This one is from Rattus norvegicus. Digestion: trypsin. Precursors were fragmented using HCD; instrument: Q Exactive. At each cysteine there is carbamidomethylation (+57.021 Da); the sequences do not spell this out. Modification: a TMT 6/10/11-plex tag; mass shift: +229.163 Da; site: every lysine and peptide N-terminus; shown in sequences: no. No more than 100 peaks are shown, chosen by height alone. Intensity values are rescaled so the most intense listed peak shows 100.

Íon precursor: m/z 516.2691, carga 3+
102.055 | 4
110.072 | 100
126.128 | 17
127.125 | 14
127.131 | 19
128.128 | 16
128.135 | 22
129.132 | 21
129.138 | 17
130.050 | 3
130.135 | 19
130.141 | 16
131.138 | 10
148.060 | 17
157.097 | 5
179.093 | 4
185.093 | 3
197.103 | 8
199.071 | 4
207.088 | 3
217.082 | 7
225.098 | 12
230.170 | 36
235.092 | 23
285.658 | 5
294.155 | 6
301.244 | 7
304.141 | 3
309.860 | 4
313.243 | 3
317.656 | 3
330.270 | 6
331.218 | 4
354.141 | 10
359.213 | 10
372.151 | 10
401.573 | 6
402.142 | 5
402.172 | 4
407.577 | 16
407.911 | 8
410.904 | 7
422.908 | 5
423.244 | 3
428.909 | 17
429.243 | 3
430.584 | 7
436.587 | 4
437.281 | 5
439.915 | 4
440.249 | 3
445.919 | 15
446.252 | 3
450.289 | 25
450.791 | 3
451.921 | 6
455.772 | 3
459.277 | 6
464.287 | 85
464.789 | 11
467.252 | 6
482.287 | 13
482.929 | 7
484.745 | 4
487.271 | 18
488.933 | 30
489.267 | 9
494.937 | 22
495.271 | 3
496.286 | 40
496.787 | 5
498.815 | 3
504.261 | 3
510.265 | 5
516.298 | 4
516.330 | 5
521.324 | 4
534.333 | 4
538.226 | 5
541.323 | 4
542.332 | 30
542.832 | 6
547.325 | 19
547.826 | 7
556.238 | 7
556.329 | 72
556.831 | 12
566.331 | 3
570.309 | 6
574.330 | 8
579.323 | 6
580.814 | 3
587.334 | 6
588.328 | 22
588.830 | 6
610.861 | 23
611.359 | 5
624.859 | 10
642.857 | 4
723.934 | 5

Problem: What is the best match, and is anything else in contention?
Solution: EQM[Oxidation]KPSHSE
Estimated confidence: very high, 99%
Also possible: none close

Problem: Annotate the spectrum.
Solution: y1 (148.060) | y2 (235.092) | y3 (372.151) | y5 (556.238) | b1 (359.213) | b2 (487.271) | b4^2 (496.286) | b6^2 (588.328) | y1-H2O (130.050) | y2-H2O (217.082) | y3-H2O (354.141) | y5-H2O (538.226) | b3-CH4SO (570.309) | b6-H2O^2 (579.323) | a1 (331.218) | a2 (459.277) | precursor-CH4SO^3 (494.937) | precursor-H2O^3 (510.265) | imm(E) (102.055) | imm(H) (110.072) | tag ion (230.170) | reporter (126.128) | reporter (127.125) | reporter (127.131) | reporter (128.128) | reporter (128.135) | reporter (129.132) | reporter (129.138) | reporter (130.135) | reporter (130.141) | reporter (131.138) | precursor-CH4SO^3 13C (495.271) | b4^2 13C (496.787) | b6^2 13C (588.830)

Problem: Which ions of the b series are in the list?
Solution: b1, b2, b4 and b6.

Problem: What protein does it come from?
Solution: Lysosomal dipeptide transporter MFSD1 (Mfsd1, D3ZV75), residues 456 to 464; it is shared, with other genes numbering 1.

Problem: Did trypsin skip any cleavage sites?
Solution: The peptide contains none.